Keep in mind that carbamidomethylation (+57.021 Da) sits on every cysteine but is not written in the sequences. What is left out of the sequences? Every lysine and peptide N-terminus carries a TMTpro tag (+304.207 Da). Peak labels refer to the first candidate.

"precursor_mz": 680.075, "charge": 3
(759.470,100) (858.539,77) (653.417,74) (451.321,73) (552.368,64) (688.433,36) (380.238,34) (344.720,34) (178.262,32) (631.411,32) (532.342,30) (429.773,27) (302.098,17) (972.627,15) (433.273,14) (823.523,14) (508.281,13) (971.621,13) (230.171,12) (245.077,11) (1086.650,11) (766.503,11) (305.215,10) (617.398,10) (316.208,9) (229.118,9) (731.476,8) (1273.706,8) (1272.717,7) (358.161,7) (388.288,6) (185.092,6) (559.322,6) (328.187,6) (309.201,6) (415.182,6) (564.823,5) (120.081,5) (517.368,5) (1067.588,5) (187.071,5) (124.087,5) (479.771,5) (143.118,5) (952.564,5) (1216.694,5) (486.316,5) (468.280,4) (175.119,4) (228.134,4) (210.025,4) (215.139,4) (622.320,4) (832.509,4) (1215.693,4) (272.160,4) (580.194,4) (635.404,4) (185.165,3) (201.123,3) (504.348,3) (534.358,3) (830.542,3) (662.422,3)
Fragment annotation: internal EG 187.071, internal ID-28 201.123, internal LT 215.139, internal VGA 228.134, internal ID 229.118, internal DE 245.077, internal GLT 272.160, internal DEG 302.098, cleaved tag 305.215, internal VID 328.187, internal IDE 358.161, internal IDEG 415.182, b1 433.273, y1 451.321, a2 504.348, b2 532.342, y2-18 534.358, y2 552.368, b3 631.411, y3-18 635.404, y3 653.417, b4 688.433, a5 731.476, b5 759.470, y4 766.503, y5 823.523, a6 830.542, b6 858.539, y6 952.564, b7 971.621, b7 13C 972.627, y7 1067.588, b8 1086.650, b9 1215.693, b9 13C 1216.694, b10 1272.717
Matches: {"QVVGAVIDEGLTTK": "99%"}
Elemental formula: C78[13C]14H158N18[15N]4O28
Precursor neutral mass: 2037.203 Da
Order not shown by the fragments: none

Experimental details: Organism(s): Mus musculus. The sample: material: heart. Protease: trypsin. MS2 spectra: HCD, acquired on Orbitrap Fusion Lumos.